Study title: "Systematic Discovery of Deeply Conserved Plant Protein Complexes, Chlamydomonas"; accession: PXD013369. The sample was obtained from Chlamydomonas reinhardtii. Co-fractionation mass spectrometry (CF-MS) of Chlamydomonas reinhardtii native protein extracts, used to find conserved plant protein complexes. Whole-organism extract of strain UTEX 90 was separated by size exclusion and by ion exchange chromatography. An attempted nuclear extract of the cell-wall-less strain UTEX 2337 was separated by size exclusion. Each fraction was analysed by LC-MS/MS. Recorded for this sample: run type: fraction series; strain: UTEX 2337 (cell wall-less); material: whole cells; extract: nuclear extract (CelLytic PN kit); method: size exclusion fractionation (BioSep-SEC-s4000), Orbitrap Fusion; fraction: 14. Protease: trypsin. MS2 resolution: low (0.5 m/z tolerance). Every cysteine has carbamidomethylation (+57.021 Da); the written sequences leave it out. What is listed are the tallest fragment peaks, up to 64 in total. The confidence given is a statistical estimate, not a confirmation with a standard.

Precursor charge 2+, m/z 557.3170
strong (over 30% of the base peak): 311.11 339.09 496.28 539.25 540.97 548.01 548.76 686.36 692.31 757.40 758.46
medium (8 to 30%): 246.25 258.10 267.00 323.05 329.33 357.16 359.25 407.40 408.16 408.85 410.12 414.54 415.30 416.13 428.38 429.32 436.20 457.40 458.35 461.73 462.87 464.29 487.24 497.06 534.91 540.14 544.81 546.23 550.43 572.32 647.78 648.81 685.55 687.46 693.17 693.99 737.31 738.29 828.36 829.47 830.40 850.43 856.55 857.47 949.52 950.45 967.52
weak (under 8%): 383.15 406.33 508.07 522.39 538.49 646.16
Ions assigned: 246.25 = y2, 359.25 = y3, 572.32 = y5, 686.36 = y6, 757.40 = y7, 856.55 = y8, 464.29 = y9++, 258.10 = b3, 357.16 = b4, 428.38 = b5, 967.52 = b10, 339.09 = b4-H2O, 410.12 = b5-H2O, 737.31 = b8-H2O, 850.43 = b9-H2O, 949.52 = b10-H2O, 548.01 = prec-H2O++, 687.46 = y6 13C, 758.46 = y7 13C, 857.47 = y8 13C
Putative peptide: EGAVANNVLVK
Match confidence: almost certain
Elemental formula: C48H84N14O16
Precursor mass error: +0.4 ppm
Bond coverage: 8 of 10
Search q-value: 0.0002
Source protein: Myb-like domain-containing protein (CHLRE_03g144907v5, A0A2K3DV79)
Residues: 209-219
Organism: Chlamydomonas reinhardtii
Neutral mass: 1112.619 Da
Order not fixed by the main ion series: E1-G2, N7-V8